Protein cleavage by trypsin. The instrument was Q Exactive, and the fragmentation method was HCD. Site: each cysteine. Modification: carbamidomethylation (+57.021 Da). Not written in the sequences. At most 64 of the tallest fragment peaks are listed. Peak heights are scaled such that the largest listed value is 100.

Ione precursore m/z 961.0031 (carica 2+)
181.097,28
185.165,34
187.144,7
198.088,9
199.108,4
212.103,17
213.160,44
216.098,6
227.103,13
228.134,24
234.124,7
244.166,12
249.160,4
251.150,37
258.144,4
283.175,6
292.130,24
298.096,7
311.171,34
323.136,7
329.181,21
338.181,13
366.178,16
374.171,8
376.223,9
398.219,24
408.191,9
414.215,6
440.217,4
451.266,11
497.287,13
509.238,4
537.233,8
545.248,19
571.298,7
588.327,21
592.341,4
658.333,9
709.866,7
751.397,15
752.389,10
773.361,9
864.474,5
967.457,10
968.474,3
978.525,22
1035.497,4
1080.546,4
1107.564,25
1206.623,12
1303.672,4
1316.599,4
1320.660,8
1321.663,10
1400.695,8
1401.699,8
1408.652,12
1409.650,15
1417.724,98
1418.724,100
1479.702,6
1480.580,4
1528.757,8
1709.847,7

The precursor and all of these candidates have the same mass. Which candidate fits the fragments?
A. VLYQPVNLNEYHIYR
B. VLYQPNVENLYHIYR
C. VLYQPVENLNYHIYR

Option: B; peptide: VLYQPNVENLYHIYR.

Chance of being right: 99%
Fragment assignments: 338.181 y(2) | 451.266 y(3) | 588.327 y(4) | 751.397 y(5) | 864.474 y(6) | 978.525 y(7) | 1107.564 y(8) | 1206.623 y(9) | 1320.660 y(10) | 1417.724 y(11) | 213.160 b(2) | 376.223 b(3) | 571.298 y(4)-17 | 1400.695 y(11)-17 | 1528.757 y(12)-17 | 185.165 a(2) | 311.171 internal PNV | 414.215 internal LYH | 440.217 internal PNVE | 1321.663 y(10) isotope | 1401.699 y(11)-17 isotope | 1418.724 y(11) isotope